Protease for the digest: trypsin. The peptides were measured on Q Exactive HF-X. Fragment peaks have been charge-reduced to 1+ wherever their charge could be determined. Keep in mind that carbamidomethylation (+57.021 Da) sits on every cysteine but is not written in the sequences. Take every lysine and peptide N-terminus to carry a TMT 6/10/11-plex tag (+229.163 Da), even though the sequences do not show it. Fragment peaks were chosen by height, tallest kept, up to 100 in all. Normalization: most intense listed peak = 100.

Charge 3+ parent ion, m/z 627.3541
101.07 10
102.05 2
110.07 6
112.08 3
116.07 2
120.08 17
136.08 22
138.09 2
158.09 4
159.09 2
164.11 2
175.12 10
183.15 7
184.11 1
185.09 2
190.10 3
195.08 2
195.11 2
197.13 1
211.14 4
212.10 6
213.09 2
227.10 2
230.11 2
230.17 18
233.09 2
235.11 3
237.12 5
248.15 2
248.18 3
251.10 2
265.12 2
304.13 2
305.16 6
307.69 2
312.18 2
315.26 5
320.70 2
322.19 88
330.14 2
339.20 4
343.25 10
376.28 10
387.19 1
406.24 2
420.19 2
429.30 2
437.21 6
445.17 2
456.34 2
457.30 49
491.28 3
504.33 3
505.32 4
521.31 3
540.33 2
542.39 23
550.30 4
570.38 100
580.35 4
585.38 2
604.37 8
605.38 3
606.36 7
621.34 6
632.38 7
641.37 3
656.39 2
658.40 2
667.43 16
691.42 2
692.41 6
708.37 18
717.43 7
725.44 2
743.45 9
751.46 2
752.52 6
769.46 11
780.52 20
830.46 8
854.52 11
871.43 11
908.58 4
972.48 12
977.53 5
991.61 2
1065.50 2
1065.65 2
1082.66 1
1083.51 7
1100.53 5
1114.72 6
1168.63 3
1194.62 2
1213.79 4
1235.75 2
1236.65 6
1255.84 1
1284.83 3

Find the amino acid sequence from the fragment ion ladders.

The precursor, m/z 627.3541 with charge state 3+, has neutral mass 1879.040 Da.

y ions read from the C-terminal end; the starting point is water plus a proton (19.018):
y1 175.12: +156.10 = R
y2 322.19: +147.07 = F
y3 437.21: +115.02 = possibly D
y4 550.30: +113.09 = L/I
y5 621.34: +71.04 = A
y6 708.37: +87.03 = S
y7 871.43: +163.06 = Y
y8 972.48: +101.05 = T
y9 1100.53: +128.05 = Q
From: last y ion; to: whole peptide (MH+); difference: 779.52 = a stretch of undetermined residues

b series, read from the N-terminus, starting from a proton (1.007):
b1 343.25: +342.24 = L/I with the terminal +229.16
b2 457.30: +114.05 = N
b3 570.38: +113.08 = L/I
b4 667.43: +97.05 = P
b5 780.52: +113.09 = L/I
b6 908.58: +128.06 = Q

That gives LNLPLQTYSAL[gap 115.02]FR; these steps do not settle the rest. L stands for leucine or isoleucine, which have the same mass.

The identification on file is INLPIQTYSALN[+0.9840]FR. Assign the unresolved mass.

N[+0.9840] weighs 115.027, for the gap of 115.02.
The peptide's calculated mass is 1879.041 Da.

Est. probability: 99%
Ion assignments: b3 at 570.38, y2 at 322.19, b2 at 457.30, a3 at 542.39, Y immonium at 136.08, b5 at 780.52, y6 at 708.37, whole tag at 230.17, F immonium at 120.08, b4 at 667.43, y8 at 972.48, y7 at 871.43, Q immonium at 101.07, y1 at 175.12, b1 at 343.25, LP-28 internal at 183.15, y9-17 at 1083.51, y5 at 621.34, y3 at 437.21, y2-17 at 305.16, a5 at 752.52, QT-18 internal at 212.10, TY-28 internal at 237.12, y9 at 1100.53, a1 at 315.26, PIQ internal at 339.20, y1-17 at 158.09, y4 at 550.30, b6 at 908.58, LP internal at 211.14, TY internal at 265.12, y3-17 at 420.19, a2 at 429.30, QT internal at 230.11, b7-18 at 991.61, YS internal at 251.10, YS-18 internal at 233.09, SALN[+0.9840] internal at 387.19